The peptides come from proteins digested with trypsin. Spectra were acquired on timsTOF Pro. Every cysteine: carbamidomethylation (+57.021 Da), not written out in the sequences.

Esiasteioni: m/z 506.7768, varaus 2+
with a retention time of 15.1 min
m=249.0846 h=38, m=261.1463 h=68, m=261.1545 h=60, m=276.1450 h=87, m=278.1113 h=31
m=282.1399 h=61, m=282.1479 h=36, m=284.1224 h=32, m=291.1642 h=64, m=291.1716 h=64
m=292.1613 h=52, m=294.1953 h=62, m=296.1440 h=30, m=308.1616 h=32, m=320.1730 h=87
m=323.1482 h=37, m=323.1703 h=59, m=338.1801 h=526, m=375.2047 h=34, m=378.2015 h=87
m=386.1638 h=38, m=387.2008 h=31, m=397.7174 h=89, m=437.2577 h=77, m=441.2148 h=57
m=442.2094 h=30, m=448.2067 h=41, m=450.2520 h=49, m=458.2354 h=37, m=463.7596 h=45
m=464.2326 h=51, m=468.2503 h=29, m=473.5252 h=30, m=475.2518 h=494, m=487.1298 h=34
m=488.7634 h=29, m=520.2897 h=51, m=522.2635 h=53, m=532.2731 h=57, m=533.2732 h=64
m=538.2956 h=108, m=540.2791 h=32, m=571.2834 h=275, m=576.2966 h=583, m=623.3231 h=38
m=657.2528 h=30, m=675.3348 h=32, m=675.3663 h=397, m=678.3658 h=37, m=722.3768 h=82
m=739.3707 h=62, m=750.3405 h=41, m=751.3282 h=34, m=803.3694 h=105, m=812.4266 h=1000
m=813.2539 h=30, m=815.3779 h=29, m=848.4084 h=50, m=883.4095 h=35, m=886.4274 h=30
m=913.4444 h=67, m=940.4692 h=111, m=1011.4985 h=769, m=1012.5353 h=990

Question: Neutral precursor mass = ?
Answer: (m/z − 1.00728) × 2 = 1011.539 Da.

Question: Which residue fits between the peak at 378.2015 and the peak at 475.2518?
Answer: Gap: 97.0503 | Match: proline (P) | Residue mass: 97.0528

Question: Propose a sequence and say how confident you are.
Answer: SLHVTPSSGK
Probability correct: 99%

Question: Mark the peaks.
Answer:
- y8, 812.43
- precursor, 1012.54
- y6, 576.30
- b3, 338.18
- y5, 475.25
- y7, 675.37
- b5, 538.30
- y8-H2O++, 397.72
- b3-H2O, 320.17
- y4, 378.20
- b7, 722.38
- b4, 437.26
- y3, 291.16
- b5-H2O, 520.29

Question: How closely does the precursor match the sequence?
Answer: The m/z calculates to 506.7747, so the error is +4.1 ppm.

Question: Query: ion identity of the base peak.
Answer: The m/z 812.4266 peak is y8, meaning the last 8 residues (HVTPSSGK), charge 1+.